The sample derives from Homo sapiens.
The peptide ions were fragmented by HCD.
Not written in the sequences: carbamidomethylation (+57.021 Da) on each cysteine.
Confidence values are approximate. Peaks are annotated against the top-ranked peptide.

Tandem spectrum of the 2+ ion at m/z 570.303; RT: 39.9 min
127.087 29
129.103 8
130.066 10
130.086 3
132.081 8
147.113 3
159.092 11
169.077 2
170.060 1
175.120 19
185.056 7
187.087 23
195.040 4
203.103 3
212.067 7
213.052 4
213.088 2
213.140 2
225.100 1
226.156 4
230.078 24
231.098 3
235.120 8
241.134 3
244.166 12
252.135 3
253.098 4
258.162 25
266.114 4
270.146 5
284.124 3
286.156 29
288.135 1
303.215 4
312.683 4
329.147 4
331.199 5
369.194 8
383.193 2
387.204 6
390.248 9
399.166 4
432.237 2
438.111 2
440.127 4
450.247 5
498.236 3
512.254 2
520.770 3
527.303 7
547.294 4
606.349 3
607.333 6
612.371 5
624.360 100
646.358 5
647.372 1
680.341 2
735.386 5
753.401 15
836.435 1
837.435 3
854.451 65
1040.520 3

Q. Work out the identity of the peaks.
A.
y1 175.120
y2 303.215
y3 390.248
y4 527.303
y5 624.360
y5 2+ 312.683
y6 753.401
y7 854.451
y8 2+ 520.770
b2 286.156
b3 387.204
y5-H2O 606.349
y5-NH3 607.333
y6-H2O 735.386
y7-H2O 836.435
y8-NH3 2+ 512.254
b3-H2O 369.194
b4-H2O 498.236
a2 258.162
internal TE-CO 203.103
internal TE-H2O 213.088
internal HS 225.100
internal TE 231.098
internal PH 235.120
internal WT 288.135
internal PHSK 450.247
imm W 159.092

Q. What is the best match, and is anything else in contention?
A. VWTEPHSKR
How sure: 99%

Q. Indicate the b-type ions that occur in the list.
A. b2 and b3.